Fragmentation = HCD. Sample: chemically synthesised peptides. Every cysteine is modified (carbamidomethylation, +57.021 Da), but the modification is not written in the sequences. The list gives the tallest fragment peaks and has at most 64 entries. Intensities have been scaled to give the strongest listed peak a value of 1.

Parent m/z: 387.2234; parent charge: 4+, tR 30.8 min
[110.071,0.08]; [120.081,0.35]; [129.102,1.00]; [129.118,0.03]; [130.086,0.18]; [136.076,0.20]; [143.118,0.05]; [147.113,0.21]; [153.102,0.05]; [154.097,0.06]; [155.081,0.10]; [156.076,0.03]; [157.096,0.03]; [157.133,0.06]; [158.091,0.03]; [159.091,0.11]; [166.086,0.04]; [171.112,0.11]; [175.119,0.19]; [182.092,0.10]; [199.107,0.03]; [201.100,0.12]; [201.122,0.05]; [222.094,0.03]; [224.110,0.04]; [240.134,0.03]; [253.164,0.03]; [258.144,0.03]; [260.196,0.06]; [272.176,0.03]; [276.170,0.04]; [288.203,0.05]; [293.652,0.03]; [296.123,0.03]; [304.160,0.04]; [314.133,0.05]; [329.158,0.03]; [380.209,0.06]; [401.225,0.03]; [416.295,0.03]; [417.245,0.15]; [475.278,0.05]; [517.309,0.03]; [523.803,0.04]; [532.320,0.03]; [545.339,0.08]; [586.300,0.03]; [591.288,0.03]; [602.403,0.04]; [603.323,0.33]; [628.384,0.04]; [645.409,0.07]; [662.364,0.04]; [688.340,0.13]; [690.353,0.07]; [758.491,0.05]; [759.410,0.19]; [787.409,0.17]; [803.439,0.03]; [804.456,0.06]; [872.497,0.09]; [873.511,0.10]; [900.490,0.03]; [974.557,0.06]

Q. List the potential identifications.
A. QAFKPTDILRTQK
How sure: 0.99

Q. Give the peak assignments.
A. immonium F at 120.08; y1-H2O at 129.10; y1-NH3 at 130.09; y1 at 147.11; b2-H2O at 182.09; y2-NH3 at 258.14; int. PTD-H2O at 296.12; int. PTD at 314.13; b3-H2O at 329.16; y4 at 532.32; y5-NH3 at 628.38; y5 at 645.41; y6 at 758.49; y7 at 873.51; y8 at 974.56

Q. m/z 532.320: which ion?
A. m/z 532.320 represents y4, namely the last 4 residues (RTQK), charge 1+.